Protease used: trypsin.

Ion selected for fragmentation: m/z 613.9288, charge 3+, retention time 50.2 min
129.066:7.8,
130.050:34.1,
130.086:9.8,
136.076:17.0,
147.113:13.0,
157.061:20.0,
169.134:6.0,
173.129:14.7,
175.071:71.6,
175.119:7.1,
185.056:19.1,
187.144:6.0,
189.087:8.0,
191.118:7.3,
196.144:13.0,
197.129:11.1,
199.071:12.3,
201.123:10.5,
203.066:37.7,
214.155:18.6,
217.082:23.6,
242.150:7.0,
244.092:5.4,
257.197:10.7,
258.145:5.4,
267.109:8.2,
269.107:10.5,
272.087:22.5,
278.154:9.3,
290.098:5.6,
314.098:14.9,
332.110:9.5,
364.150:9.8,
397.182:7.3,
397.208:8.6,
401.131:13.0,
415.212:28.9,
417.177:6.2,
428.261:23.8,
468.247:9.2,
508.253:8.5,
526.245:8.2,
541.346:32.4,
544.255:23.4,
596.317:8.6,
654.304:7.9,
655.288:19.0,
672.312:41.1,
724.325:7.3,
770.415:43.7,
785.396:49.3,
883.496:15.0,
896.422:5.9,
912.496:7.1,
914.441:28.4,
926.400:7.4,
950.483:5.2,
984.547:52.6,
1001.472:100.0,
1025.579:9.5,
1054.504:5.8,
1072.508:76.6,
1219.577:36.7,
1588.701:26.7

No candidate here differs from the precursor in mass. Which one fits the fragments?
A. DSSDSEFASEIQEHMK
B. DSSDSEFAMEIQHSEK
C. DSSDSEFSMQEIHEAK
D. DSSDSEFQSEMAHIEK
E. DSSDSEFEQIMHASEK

Answer: A
Matched b and y ions stand at 12 for A, 6 for B, 5 for C, 5 for D and 5 for E.

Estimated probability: 0.99
Fragment matches:
130.086  y1-NH3
147.113  y1
175.071  a2
185.056  b2-H2O
189.087  int(SE-CO)
199.071  int(SE-H2O)
203.066  b2
214.155  int(IQ-CO)
217.082  int(SE)
242.150  int(IQ)
267.109  int(EH)
269.107  int(HM)
272.087  b3-H2O
278.154  y2
290.098  b3
314.098  int(DSE-H2O)
332.110  int(DSE)
364.150  int(SEF)
415.212  y3
508.253  int(IQEH)
526.245  y4-H2O
544.255  y4
654.304  y5-H2O
655.288  y5-NH3
672.312  y5
785.396  y6
896.422  y7-H2O
914.441  y7
1001.472  y8
1054.504  y9-H2O
1072.508  y9
1219.577  y10